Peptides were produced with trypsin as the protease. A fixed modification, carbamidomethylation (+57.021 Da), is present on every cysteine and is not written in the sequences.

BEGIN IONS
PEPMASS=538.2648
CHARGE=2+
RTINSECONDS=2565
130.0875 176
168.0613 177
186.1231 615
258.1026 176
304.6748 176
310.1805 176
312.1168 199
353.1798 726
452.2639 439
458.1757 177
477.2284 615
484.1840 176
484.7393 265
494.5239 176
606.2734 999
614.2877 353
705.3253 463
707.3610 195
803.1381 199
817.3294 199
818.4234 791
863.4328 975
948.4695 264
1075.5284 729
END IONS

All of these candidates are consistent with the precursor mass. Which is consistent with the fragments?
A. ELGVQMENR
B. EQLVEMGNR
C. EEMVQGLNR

It's B: EQLVEMGNR.

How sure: 99%
Fragment assignments:
mz,ion
353.1798,b3-H2O
477.2284,y4
606.2734,y5
705.3253,y6
818.4234,y7